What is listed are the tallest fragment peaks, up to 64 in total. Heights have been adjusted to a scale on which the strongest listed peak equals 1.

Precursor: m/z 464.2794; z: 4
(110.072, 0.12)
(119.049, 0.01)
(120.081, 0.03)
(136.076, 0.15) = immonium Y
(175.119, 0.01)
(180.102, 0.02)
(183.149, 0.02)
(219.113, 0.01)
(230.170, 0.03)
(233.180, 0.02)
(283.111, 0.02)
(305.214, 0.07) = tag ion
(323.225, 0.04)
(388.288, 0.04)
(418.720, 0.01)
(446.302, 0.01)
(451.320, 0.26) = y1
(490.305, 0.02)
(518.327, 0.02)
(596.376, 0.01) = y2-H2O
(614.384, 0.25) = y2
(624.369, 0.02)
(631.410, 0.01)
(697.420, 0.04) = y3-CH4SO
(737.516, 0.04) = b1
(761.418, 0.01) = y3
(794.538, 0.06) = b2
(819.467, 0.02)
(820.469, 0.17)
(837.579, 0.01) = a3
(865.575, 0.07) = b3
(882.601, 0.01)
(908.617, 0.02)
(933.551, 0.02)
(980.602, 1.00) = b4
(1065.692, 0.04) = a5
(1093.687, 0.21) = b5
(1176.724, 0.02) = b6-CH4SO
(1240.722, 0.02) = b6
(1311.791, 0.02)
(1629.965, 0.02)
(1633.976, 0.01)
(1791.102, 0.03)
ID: [TMTpro]-K[TMTpro]GADIM[Oxidation]YK[TMTpro]
How sure: high, 99%
PTMs: a TMTpro tag on the N-terminus, a TMTpro tag on K1, oxidation on M6 and a TMTpro tag on K8; Elemental formula: C65[13C]21H143N13[15N]6O22S; Bonds covered: 7 of 7; From protein: ADP/ATP translocase (SLC25A4, A0A9F2KVX0); Organism: Python bivittatus; Residues whose order the peaks leave open: none

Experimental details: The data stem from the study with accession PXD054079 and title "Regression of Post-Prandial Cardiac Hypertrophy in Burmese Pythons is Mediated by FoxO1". Sample organism: Python bivittatus. Sample conditions: material: heart ventricle tissue; mixed: pooled feeding timepoints (TMT multiplex). The protease used was trypsin. Run on Q Exactive HF-X. Charge deconvolution was applied to those fragments whose charge was readable.